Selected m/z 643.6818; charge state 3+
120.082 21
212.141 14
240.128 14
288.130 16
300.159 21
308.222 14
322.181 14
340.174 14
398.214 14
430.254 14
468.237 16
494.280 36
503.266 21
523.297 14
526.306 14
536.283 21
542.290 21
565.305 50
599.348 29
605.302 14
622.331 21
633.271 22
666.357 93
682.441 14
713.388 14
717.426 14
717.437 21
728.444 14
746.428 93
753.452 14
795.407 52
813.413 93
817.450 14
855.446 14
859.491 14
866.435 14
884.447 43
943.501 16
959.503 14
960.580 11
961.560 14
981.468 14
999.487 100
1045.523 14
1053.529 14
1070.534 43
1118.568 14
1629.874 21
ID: M[Oxidation]KLPIFIADAFTATAFR
Reliability: firm
Other candidates: none in contention
PTMs: oxidation on M1
Chemical formula: C91H141N21O23S
Intensity explained: 62%
Bonds covered: 10 of 16
Neutral mass: 1928.024 Da
Residues the ladder does not order: M1-I5, T14-A15, F16-R17
Marked peaks:
imm(F) 120.082
b2-CH4SO+ 212.141
y2+ 322.181
y7-H2O++ 398.214
b7++ 430.254
y4+ 494.280
b9++ 523.297
y5+ 565.305
b5+ 599.348
y6+ 666.357
y13-H2O++ 713.388
b6+ 746.428
y7-H2O+ 795.407
y7+ 813.413
y8-H2O+ 866.435
y8+ 884.447
y9-H2O+ 981.468
y9+ 999.487
y10+ 1070.534

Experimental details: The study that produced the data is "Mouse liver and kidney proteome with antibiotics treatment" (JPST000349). Biological source: Mus musculus. Experimental condition: material: liver. Digested with trypsin. Spectra from TripleTOF 5600.